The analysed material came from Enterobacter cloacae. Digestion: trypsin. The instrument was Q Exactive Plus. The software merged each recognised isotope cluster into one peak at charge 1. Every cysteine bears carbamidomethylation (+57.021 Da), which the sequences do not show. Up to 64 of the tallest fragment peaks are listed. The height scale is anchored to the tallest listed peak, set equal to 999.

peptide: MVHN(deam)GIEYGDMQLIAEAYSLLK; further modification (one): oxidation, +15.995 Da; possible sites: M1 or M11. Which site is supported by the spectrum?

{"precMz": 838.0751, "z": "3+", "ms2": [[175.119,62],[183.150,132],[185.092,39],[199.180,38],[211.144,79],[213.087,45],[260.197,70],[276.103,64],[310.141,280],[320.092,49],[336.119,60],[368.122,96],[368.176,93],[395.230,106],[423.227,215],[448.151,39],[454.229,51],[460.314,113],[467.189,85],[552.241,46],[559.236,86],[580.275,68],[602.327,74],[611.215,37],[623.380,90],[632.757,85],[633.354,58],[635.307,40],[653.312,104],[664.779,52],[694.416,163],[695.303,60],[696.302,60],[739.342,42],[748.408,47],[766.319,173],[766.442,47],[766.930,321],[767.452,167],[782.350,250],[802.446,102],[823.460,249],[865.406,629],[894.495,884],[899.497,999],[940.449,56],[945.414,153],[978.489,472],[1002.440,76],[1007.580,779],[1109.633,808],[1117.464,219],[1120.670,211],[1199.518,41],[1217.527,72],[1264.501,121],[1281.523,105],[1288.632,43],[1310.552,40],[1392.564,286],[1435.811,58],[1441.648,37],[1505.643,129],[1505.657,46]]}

site: M11 | peptide: MVHN(deam)GIEYGDM(ox)QLIAEAYSLLK. Compatible with b6 at 653.312, b7 at 782.350 and b10 at 1117.464: M11. Not compatible: M1.

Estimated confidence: probable, 95%
Fragment annotation: y2 at 260.197 | int. M(ox)Q at 276.103 | int. GDM(ox) at 320.092 | int. YGD at 336.119 | b3 at 368.176 | int. GDM(ox)Q at 448.151 | y4 at 460.314 | b10 2+ at 559.236 | y5 at 623.380 | b11 2+ at 632.757 | b6 at 653.312 | y6 at 694.416 | b7 at 782.350 | y7 at 823.460 | y8 at 894.495 | b8 at 945.414 | y17-NH3 2+ at 978.489 | b9 at 1002.440 | y9 at 1007.580 | b10 at 1117.464 | y10 at 1120.670 | b11 at 1264.501 | b12 at 1392.564 | b13-CH4SO at 1441.648 | b13 at 1505.643